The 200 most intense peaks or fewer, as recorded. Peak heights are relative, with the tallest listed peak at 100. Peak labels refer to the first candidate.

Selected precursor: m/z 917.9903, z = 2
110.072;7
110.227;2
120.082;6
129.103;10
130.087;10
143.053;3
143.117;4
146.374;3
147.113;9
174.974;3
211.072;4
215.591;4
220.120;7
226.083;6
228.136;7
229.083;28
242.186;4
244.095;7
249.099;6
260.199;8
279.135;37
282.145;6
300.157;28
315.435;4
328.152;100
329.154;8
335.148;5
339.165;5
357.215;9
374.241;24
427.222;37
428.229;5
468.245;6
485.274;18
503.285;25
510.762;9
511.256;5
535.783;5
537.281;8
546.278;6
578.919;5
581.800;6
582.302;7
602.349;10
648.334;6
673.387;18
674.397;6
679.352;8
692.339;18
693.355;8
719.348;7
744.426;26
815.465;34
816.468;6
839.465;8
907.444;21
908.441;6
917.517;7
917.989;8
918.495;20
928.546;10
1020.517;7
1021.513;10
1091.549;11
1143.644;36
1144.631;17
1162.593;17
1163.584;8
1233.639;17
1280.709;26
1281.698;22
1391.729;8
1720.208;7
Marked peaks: 328.152 b3 | 427.222 b4 | 1143.644 y11 | 815.465 y8 | 229.083 b2 | 300.157 a3 | 744.426 y7 | 1280.709 y12 | 503.285 y4 | 374.241 y3 | 907.444 b8 | 485.274 y4-H2O | 673.387 y6 | 692.339 b6 | 1162.593 b11 | 1233.639 b12 | 1091.549 b10 | 928.546 y9 | 129.103 y1-H2O | 130.087 y1-NH3 | 602.349 y5 | 510.762 b9++ | 357.215 y3-NH3 | 147.113 y1 | 260.199 y2 | 839.465 y16++ | 917.989 prec++ | 1391.729 y13-NH3 | 329.154 b3 isotope | 537.281 b10-H2O++ | 1020.517 b9 | 110.072 Imm-H | 582.302 b11++ isotope | 228.136 int VQ | 244.095 int EN | 581.800 b11++ | 908.441 b8 isotope | 546.278 b10++ | 816.468 y8 isotope | 226.083 int EN-H2O | 428.229 b4 isotope | 242.186 y2-H2O | 211.072 b2-H2O
Proposed peptide: (+42.01)-DAVVQHSQLAAAVENLK
Assignment confidence: confident, 99%
Formula: C79H131N23O27
Cleavages seen: 15 of 16
Protein match: Exocyst complex component 3 (EXOC3, O60645)
Precursor neutral mass: 1833.966 Da
Stretches of unproven order: S7-Q8

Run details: Species: Homo sapiens. Protein cleavage by trypsin. Precursors were fragmented using HCD.